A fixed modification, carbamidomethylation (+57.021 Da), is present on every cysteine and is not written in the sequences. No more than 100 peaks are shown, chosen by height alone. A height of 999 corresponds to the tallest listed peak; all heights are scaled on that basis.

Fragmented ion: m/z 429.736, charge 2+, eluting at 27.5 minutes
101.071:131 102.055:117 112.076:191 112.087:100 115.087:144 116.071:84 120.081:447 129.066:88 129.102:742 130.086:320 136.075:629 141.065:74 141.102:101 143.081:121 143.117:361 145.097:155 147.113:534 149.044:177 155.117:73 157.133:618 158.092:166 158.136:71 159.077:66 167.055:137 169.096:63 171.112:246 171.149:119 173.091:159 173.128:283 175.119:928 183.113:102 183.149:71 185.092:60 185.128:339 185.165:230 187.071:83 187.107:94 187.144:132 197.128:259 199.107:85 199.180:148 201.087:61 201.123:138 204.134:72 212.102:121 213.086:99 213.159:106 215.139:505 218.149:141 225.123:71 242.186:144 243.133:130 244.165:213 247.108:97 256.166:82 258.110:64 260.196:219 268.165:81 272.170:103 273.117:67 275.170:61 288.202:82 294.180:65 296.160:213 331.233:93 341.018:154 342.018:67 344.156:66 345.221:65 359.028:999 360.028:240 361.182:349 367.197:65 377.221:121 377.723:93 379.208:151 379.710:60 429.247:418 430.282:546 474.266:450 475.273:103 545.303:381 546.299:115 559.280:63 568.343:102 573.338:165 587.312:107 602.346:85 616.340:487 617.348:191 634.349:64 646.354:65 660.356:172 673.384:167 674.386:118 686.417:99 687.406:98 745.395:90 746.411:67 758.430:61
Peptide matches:
  LEAAAQ[Deamidated]VR: 0.85
Matched intensity: 21%
Observed mass: 857.457 Da
Order not shown by the fragments: L1-E2, A5-V7
Labelled peaks: 175.119 (y1), 474.266 (y4), 545.303 (y5), 616.340 (y6), 243.133 (b2), 158.092 (y1-NH3), 225.123 (b2-H2O), 296.160 (b3-H2O), 367.197 (b4-H2O), 215.139 (a2), 102.055 (Imm-E), 112.087 (Imm-R-NH3), 475.273 (y4 iso1), 617.348 (y6 iso1)

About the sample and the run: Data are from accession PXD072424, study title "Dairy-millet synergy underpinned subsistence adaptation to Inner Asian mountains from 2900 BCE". Species of origin: Homo sapiens. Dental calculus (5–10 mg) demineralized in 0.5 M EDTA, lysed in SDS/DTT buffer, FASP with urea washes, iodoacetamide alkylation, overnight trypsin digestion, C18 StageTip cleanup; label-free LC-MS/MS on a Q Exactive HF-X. Digestion enzyme: trypsin.